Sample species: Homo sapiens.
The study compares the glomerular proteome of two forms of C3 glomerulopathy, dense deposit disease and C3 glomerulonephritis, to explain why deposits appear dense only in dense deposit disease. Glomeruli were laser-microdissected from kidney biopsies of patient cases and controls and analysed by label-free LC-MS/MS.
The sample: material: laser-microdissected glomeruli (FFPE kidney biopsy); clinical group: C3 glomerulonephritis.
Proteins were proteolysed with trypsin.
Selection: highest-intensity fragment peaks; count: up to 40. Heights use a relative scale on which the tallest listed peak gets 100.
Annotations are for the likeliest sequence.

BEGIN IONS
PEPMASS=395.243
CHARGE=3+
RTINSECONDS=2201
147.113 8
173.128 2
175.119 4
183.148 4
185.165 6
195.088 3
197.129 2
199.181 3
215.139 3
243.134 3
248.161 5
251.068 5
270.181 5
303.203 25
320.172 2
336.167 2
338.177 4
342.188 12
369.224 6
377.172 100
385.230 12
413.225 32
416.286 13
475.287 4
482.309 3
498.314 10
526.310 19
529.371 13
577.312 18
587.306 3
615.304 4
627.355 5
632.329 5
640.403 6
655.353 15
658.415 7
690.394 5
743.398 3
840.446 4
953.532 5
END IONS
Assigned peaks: 147.11 (y1+); 303.20 (y2+); 416.29 (y3+); 529.37 (y4+); 658.42 (y5+); 342.19 (b3+); 413.23 (b4+); 526.31 (b5+); 655.35 (b6+); 640.40 (y5-H2O+); 385.23 (a4+); 498.31 (a5+); 627.36 (a6+)
Assignment: RQGALELIK(fo)K
ID confidence: good
Other candidates: none
Chemical formula: C52H94N16O15
Theoretical neutral mass: 1182.7085 Da
Explained intensity: 45%
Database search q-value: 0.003
From protein: Complement C3 (C3, P01024)
Species: Homo sapiens
Measured neutral mass: 1182.707 Da
Order not shown by the fragments: R1-G3